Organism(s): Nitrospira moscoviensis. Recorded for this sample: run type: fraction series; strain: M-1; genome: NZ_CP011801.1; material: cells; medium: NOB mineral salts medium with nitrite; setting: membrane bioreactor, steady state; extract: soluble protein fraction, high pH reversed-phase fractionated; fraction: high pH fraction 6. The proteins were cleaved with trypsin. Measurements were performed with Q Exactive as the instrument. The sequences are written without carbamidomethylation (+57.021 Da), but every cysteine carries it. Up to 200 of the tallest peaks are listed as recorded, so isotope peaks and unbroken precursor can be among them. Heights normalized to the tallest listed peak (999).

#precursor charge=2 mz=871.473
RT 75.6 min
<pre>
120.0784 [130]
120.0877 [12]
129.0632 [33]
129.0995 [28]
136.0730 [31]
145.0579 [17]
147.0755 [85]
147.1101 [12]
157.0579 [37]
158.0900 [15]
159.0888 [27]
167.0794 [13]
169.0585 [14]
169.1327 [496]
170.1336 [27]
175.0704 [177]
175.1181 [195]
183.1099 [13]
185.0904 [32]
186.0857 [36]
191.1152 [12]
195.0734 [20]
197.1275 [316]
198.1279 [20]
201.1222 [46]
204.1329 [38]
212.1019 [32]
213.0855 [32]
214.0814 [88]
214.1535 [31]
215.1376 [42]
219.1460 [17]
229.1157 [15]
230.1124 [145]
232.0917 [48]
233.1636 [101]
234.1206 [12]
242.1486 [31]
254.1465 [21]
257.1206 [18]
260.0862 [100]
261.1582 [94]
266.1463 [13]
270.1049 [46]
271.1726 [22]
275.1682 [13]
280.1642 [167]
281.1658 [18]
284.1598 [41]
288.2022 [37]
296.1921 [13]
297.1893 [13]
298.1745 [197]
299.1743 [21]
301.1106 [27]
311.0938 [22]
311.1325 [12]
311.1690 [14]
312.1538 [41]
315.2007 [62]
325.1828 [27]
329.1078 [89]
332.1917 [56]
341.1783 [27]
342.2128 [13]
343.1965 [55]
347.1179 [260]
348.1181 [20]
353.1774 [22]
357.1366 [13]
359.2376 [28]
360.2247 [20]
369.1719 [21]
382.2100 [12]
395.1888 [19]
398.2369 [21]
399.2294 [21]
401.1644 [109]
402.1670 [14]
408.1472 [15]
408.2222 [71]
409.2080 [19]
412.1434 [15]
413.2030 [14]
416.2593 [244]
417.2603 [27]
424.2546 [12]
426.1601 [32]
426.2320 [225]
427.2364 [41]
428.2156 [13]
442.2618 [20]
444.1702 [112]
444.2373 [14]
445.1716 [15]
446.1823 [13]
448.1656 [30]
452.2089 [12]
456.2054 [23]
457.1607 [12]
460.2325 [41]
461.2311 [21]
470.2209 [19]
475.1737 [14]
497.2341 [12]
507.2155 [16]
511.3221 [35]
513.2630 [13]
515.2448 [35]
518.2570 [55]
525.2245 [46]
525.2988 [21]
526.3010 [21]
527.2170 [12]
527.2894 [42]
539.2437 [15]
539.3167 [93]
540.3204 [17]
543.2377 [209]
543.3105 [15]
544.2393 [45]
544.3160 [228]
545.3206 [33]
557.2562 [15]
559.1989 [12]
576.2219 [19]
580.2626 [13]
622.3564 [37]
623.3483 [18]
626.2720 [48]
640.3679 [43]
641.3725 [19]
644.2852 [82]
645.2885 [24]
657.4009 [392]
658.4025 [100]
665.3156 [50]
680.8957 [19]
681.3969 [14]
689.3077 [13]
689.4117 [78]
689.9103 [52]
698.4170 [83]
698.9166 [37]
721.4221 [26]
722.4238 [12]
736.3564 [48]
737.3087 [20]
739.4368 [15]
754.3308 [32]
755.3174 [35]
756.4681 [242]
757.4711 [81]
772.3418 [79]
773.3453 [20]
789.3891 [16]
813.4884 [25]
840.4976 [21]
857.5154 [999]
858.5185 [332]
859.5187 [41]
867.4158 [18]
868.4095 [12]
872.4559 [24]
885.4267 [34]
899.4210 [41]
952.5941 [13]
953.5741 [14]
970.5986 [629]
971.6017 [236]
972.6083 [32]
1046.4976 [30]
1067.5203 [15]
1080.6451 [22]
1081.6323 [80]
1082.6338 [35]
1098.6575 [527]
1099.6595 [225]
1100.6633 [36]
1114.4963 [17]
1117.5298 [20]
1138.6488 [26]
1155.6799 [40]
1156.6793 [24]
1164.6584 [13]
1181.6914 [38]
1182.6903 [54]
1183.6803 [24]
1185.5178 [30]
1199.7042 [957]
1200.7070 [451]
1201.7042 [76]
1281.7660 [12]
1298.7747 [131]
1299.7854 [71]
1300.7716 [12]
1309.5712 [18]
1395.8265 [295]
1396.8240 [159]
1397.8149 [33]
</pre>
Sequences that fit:
1. SSGDPVTQITVLQGAIR [0.99]
PTMs: none
Elemental formula: C74H128N22O26
Calculated monoisotopic mass: 1740.9370 Da
Explained intensity: 82%
From protein: Uncharacterized protein (NITMOv2_4858, A0A0K2GJV9)
Residues: 71-87
Measured neutral mass: 1740.931 Da
Peak identities:
a2: 147.08
b2-H2O: 157.06
y1-NH3: 158.09
int PV-CO: 169.13
b2: 175.07
y1: 175.12
int VT-H2O: 183.11
int DP-CO: 185.09
int QG: 186.09
int PV: 197.13
int VT: 201.12
int TQ-H2O: 212.10
int DP: 213.09
b3-H2O: 214.08
int QI-CO: 214.15
int IT: 215.14
int TQ: 230.11
b3: 232.09
int QI: 242.15
int QGA: 257.12
int SGD: 260.09
int GDP: 270.10
y2-NH3: 271.17
int PVT-H2O: 280.16
int PVT-H2O iso1: 281.17
y2: 288.20
int PVT: 298.17
int DPV: 312.15
int TQI-H2O: 325.18
b4-H2O: 329.11
y3-NH3: 342.21
int TQI: 343.20
b4: 347.12
b4 iso1: 348.12
int SGDP: 357.14
y3: 359.24
int GDPV: 369.17
int VLQG: 398.24
y4-NH3: 399.23
int DPVT: 413.20
y4: 416.26
y4 iso1: 417.26
b5-H2O: 426.16
int PVTQ: 426.23
int PVTQ iso1: 427.24
int VTQI: 442.26
b5: 444.17
b5 iso1: 445.17
a6: 515.24
b6-H2O: 525.22
y5-NH3: 527.29
int PVTQI: 539.32
int PVTQI iso1: 540.32
b6: 543.24
b6 iso1: 544.24
y5: 544.32
y5 iso1: 545.32
b7-H2O: 626.27
y6-NH3: 640.37
y6-NH3 iso1: 641.37
b7: 644.29
b7 iso1: 645.29
y6: 657.40
y6 iso1: 658.40
y13-H2O(2+): 689.41
y13-H2O(2+) iso1: 689.91
y13(2+): 698.42
y13(2+) iso1: 698.92
y7-NH3: 739.44
b8-H2O: 754.33
b8-NH3: 755.32
y7: 756.47
y7 iso1: 757.47
b8: 772.34
b8 iso1: 773.35
y8: 857.52
y8 iso1: 858.52
y8 iso2: 859.52
b9-H2O: 867.42
b9: 885.43
y9-H2O: 952.59
y9-NH3: 953.57
y9: 970.60
y9 iso1: 971.60
y9 iso2: 972.61
y10-H2O: 1080.65
y10-NH3: 1081.63
y10-NH3 iso1: 1082.63
y10: 1098.66
y10 iso1: 1099.66
y10 iso2: 1100.66
y11-H2O: 1181.69
y11-H2O iso1: 1182.69
y11: 1199.70
y11 iso1: 1200.71
y11 iso2: 1201.70
y12: 1298.77
y12 iso1: 1299.79
y13: 1395.83
y13 iso1: 1396.82
Probable co-eluting peptide: FLVVCDHGEGAQGQAFYAFGEGAGK (3+, m/z 872.40): y2 204.13, b2 261.16, y3 275.17, y4 332.19, b3 360.22, y5 461.23, y6 518.26, y8 736.36, y9 899.42, b10 1114.50, y11 1117.53